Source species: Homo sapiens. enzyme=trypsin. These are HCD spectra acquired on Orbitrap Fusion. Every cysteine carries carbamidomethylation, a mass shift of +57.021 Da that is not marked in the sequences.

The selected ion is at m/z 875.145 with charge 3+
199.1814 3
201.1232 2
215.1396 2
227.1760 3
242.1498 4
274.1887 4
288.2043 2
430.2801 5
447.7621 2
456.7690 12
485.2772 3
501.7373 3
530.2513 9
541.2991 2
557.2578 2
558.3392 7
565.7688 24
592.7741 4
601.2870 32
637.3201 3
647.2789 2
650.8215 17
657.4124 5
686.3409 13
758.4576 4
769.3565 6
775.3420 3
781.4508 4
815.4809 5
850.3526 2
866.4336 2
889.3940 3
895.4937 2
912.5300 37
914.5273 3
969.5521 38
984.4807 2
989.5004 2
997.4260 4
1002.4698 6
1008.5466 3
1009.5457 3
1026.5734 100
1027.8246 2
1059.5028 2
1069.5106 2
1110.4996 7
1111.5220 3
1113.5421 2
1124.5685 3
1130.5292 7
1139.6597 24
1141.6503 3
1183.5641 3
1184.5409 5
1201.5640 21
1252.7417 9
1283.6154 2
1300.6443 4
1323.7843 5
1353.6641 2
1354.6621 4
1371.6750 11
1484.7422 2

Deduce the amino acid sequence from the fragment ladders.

Converting the precursor at m/z 875.145 (3+) to neutral mass gives 2622.413 Da.

The y ladder begins at 19.018 (water plus a proton) and is read from the C-terminus:
y2 274.1887: +255.1709 = maybe R + V; order not shown
y 430.2801: +156.0914 = maybe R, or G + V; order not shown
y 558.3392: +128.0591 = Q
y 657.4124: +99.0732 = V
y 758.4576: +101.0452 = T
y 815.4809: +57.0233 = G
y 912.5300: +97.0491 = P
y 969.5521: +57.0221 = G
y 1026.5734: +57.0213 = G
y 1139.6597: +113.0863 = L/I
y 1252.7417: +113.0820 = L/I
y 1323.7843: +71.0426 = A
MH+ - last y ion: 1299.64 = residues not identified by this step

b ions: N-terminus first, starting mass one proton (1.007):
b 647.2789: +646.2716 = residues not identified by this step
b 775.3420: +128.0631 = Q
b 889.3940: +114.0520 = N
b 1002.4698: +113.0758 = L/I
b 1059.5028: +57.0330 = G
b 1130.5292: +71.0264 = A
b 1201.5640: +71.0348 = A
b 1300.6443: +99.0803 = V
b 1371.6750: +71.0307 = A
b 1484.7422: +113.0672 = L/I

Result: {646.2716}QNLGAAVALLGGPGTVQ{156.0914}{255.1709}, incomplete where a mass is shown. I and L are not distinguished.

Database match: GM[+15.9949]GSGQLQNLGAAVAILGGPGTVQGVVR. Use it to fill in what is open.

646.2716: GM[+15.9949]GSGQL, 646.274 by calculation
156.0914: GV, 156.090 by calculation
255.1709: VR, 255.170 by calculation
The peptide's calculated mass is 2622.391 Da.

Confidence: firm
Explained peaks: 274.19 -> y2 | 430.28 -> y4 | 558.34 -> y5 | 657.41 -> y6 | 758.46 -> y7 | 815.48 -> y8 | 912.53 -> y9 | 456.77 -> y9++ | 969.55 -> y10 | 485.28 -> y10++ | 1026.57 -> y11 | 1139.66 -> y12 | 1252.74 -> y13 | 1323.78 -> y14 | 647.28 -> b7 | 775.34 -> b8 | 889.39 -> b9 | 1002.47 -> b10 | 1059.50 -> b11 | 1130.53 -> b12 | 1201.56 -> b13 | 1300.64 -> b14 | 1371.68 -> b15 | 1484.74 -> b16 | 895.49 -> y9-NH3 | 447.76 -> y9-H2O++ | 1009.55 -> y11-NH3 | 1183.56 -> b13-H2O | 1184.54 -> b13-NH3 | 1283.62 -> b14-NH3 | 1353.66 -> b15-H2O | 1354.66 -> b15-NH3 | 199.18 -> int(IL-CO) | 201.12 -> int(TV) | 227.18 -> int(IL) | 242.15 -> int(QL)